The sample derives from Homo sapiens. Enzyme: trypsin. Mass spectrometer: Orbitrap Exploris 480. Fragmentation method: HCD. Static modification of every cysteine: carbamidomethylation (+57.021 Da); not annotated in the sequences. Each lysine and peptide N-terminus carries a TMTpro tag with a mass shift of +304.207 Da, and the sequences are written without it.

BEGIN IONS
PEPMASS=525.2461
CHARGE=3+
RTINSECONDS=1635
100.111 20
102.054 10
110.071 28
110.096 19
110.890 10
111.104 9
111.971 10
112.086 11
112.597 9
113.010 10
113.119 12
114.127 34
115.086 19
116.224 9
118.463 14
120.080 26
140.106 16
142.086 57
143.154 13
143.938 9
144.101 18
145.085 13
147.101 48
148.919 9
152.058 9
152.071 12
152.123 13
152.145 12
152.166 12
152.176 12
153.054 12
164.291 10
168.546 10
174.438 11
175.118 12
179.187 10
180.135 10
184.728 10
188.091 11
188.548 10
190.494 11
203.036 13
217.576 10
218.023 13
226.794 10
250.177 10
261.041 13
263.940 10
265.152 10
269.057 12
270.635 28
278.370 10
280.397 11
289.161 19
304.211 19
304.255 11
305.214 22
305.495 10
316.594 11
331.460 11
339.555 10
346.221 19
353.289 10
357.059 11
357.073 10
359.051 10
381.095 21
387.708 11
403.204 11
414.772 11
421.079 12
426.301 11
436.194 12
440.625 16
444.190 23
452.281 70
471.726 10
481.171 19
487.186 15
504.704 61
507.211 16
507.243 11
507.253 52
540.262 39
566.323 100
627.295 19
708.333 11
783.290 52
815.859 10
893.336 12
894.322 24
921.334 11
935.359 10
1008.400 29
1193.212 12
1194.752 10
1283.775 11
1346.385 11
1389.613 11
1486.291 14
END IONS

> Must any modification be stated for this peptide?
Yes, phosphorylation on Y5.

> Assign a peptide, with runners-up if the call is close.
FNPQY(ph)HNNR
ID confidence: very strong, 99%
Also possible: n/a

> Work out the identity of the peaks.
175.12 y1; 289.16 y2; 145.09 y2 2+; 403.20 y3; 540.26 y4; 270.64 y4 2+; 783.29 y5; 1008.40 y7; 504.70 y7 2+; 452.28 b1; 566.32 b2; 894.32 y6-NH3; 110.07 H immonium; 112.09 R-NH3 immonium; 120.08 F immonium; 305.21 tag ion

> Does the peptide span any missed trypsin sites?
It has none.

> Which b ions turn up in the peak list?
b1 and b2.

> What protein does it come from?
SPATS2-like protein (SPATS2L, Q9NUQ6), residues 437 to 445.

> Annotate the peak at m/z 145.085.
m/z 145.085 = y2 2+; the last 2 residues (NR), charge 2+.